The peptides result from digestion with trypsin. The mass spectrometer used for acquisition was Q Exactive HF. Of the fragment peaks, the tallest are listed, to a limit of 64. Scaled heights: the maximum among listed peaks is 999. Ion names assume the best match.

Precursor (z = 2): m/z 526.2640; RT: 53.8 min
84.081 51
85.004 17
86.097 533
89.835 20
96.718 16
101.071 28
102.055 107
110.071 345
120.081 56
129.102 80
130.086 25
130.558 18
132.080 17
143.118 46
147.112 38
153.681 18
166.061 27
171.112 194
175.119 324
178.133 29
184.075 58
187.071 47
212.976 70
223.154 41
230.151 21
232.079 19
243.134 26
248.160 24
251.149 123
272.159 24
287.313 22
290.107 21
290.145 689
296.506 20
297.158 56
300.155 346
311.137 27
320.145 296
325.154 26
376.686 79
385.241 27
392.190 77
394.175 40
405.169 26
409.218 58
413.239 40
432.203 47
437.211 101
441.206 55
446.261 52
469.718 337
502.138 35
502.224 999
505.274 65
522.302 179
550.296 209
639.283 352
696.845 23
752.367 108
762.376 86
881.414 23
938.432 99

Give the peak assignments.
| m/z | ion |
|---|---|
| 175.119 | y1 |
| 290.145 | y2 |
| 405.169 | y3 |
| 502.224 | y4 |
| 639.283 | y5 |
| 320.145 | y5²⁺ |
| 752.367 | y6 |
| 376.686 | y6²⁺ |
| 881.414 | y7 |
| 441.206 | y7²⁺ |
| 938.432 | y8 |
| 469.718 | y8²⁺ |
| 171.112 | b2 |
| 300.155 | b3 |
| 413.239 | b4 |
| 550.296 | b5 |
| 762.376 | b7 |
| 311.137 | y5-H2O²⁺ |
| 432.203 | y7-H2O²⁺ |
| 143.118 | a2 |
| 272.159 | a3 |
| 385.241 | a4 |
| 522.302 | a5 |
| 187.071 | GE internal |
| 223.154 | LH-CO internal |
| 243.134 | EL internal |
| 251.149 | LH internal |
| 437.211 | GELH internal |
| 86.097 | imm. L/I |
| 102.055 | imm. E |
| 110.071 | imm. H |

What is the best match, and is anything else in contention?
1) IGELHPDDR (99%)

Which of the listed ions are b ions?
b2, b3, b4, b5 and b7.

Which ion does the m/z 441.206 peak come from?
m/z 441.206 = y7²⁺; the last 7 residues (ELHPDDR), charge 2+.

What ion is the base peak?
At m/z 502.224: y4, corresponding to the last 4 residues (PDDR), charge 1+.